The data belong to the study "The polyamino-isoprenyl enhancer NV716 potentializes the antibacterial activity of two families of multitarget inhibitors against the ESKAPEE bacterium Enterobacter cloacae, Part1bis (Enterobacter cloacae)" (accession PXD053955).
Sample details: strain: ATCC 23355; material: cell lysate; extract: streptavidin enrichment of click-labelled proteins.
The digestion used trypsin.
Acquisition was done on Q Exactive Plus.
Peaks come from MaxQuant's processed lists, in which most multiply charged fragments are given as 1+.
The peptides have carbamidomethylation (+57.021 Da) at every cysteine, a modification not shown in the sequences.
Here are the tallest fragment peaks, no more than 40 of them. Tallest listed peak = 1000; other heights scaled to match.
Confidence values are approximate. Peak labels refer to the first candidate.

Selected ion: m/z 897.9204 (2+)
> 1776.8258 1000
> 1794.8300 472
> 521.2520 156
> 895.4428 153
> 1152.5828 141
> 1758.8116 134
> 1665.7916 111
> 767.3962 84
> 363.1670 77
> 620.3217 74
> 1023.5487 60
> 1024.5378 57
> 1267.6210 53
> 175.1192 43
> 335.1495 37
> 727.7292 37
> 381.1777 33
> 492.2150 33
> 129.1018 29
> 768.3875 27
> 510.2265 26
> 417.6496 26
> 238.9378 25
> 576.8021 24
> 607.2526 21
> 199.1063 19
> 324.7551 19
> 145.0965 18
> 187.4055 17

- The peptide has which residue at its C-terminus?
  Residue: arginine (R).

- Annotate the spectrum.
  y1 +R 175.12; y2 +C 335.15; y4 +SV 521.25; y5 +V 620.32; y6 +F 767.40; y7 +Q 895.44; y8 +K 1023.55; y9 +E 1152.58; y9++ 576.80; y10 +D 1267.62; y14 1665.79; b4-H2O 381.18; b5-H2O 510.23; a2 199.11; p 1794.83; y6 isotope 768.39; y8 isotope 1024.54

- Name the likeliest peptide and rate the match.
  - EPATEDEKQFVSVCR, secure

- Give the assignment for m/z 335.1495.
  At m/z 335.1495: y2, corresponding to the last 2 residues (CR), charge 1+.

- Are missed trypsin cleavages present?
  Cleavage did not occur after K8; the total is 1.